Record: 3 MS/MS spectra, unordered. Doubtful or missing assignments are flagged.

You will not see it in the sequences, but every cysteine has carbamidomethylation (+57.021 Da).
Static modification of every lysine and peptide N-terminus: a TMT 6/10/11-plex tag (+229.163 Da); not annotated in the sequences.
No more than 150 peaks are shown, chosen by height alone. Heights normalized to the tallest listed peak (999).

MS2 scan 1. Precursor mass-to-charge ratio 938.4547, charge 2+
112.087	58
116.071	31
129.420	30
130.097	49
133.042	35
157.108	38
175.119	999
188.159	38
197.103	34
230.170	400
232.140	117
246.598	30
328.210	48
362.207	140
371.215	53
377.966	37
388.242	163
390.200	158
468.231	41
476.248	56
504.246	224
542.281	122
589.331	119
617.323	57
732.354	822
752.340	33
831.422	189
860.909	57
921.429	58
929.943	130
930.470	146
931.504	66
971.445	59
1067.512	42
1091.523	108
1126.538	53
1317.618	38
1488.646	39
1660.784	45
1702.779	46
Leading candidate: CNIDVVCPEGDGRR (0.99)
Mods: only the fixed ones | Share of listed intensity explained: 77% | Order taken from the database: V6-D11, G12-R13
Explained peaks: imm(R-NH3) 112.087; imm(C(cam)) 133.042; y1-H2O 157.108; y1 175.119; cleaved tag 230.170; a1 362.207; y3-NH3 371.215; y3 388.242; b1 390.200; a2 476.248; b2 504.246; y5-H2O 542.281; a3 589.331; b3 617.323; b4 732.354; b5 831.422; prec-NH3^2+ 929.943; y10-H2O 1126.538; b11 1488.646

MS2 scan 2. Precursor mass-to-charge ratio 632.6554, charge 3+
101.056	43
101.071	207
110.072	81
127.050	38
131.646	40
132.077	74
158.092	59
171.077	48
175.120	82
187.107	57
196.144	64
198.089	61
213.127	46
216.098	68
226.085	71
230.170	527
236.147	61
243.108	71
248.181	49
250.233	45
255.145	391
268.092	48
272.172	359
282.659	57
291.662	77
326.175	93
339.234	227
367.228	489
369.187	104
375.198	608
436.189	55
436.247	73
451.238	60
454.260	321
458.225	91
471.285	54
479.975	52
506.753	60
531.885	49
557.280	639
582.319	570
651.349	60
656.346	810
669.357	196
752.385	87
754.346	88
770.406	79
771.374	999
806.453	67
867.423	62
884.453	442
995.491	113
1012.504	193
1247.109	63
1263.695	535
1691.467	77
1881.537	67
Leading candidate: HSQSTNQLDVGNNPR (0.99)
Mods: only the fixed ones | Share of listed intensity explained: 76% | Order taken from the database: G11-N13
Explained peaks: imm(Q) 101.071; imm(H) 110.072; y1-NH3 158.092; y1 175.120; SQ-H2O internal 198.089; SQ internal 216.098; cleaved tag 230.170; NQ internal 243.108; y2-NH3 255.145; y2 272.172; b3-H2O^2+ 282.659; b3^2+ 291.662; b4-H2O^2+ 326.175; a1 339.234; b1 367.228; y3-NH3 369.187; b2-H2O 436.247; b2 454.260; b7^2+ 506.753; y5 557.280; b3 582.319; b4-H2O 651.349; y6 656.346; b4 669.357; b5-H2O 752.385; y7-NH3 754.346; b5 770.406; y7 771.374; b6-NH3 867.423; b6 884.453; b7-NH3 995.491; b7 1012.504

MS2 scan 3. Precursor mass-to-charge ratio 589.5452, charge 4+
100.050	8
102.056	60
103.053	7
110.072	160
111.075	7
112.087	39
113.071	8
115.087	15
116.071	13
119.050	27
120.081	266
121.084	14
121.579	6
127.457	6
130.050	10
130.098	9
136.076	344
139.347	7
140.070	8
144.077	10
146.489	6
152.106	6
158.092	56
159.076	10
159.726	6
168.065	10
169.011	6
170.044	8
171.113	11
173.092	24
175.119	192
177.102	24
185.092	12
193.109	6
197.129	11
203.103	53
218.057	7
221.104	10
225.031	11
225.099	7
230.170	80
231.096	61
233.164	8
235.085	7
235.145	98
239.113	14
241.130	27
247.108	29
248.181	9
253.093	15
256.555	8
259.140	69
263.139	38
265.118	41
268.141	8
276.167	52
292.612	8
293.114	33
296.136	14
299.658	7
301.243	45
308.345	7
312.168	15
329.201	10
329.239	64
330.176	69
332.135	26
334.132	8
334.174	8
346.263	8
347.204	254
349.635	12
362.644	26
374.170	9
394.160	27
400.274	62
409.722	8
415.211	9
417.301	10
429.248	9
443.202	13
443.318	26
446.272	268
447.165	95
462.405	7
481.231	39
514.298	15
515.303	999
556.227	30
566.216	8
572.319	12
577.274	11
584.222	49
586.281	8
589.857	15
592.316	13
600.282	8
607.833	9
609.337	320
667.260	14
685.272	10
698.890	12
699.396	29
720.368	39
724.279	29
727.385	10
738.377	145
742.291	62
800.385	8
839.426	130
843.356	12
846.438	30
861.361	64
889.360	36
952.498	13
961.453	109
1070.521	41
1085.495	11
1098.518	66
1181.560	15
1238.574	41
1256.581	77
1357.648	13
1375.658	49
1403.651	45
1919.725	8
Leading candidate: VADPD(-h2o)HDHTGFLTEYVATR (0.65); or VADPDHD(-h2o)HTGFLTEYVATR (0.25); or other (0.10)
Explained peaks under the best match: imm(E) 102.056; imm(H) 110.072; imm(H) isotope 111.075; imm(R-NH3) 112.087; imm(F) 120.081; imm(F) isotope 121.084; imm(Y) 136.076; y1-NH3 158.092; TG internal 159.076; VA internal 171.113; AT internal 173.092; y1 175.119; TE-CO internal 203.103; HT-H2O internal 221.104; HD-CO internal 225.099; cleaved tag 230.170; TE internal 231.096; D(-h2o)H internal 235.085; YV-CO internal 235.145; HT internal 239.113; HD internal 253.093; y2-NH3 259.140; YV internal 263.139; EY-CO internal 265.118; y2 276.167; EY internal 293.114; HTG internal 296.136; a1 301.243; b1 329.239; y3-NH3 330.176; PD(-h2o)H internal 332.135; YVA internal 334.174; y3 347.204; TEY internal 394.160; b2 400.274; y4-NH3 429.248; HTGF internal 443.202; y4 446.272; DPD(-h2o)H internal 447.165; b7^2+ 481.231; b3 515.303; PD(-h2o)HDH internal 584.222; y5-NH3 592.316; b9^2+ 600.282; y5 609.337; PD(-h2o)HDHT internal 685.272; y6-H2O 720.368; y6 738.377; b13-H2O^2+ 800.385; y7 839.426; b6 846.438; y8 952.498; b7 961.453; a8 1070.521; b8 1098.518; b9-H2O 1181.560; b10-H2O 1238.574; b10 1256.581; a11 1375.658; b11 1403.651

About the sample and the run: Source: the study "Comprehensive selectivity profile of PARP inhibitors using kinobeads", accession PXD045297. The sample was obtained from Homo sapiens. Kinobeads competition pull-down with PARP inhibitors (olaparib, talazoparib, niraparib) in a lysate mix of human cell lines and placenta, in a 9-point dose-response with TMT quantification. The aim is to find kinase off-targets of each inhibitor. Digested with trypsin.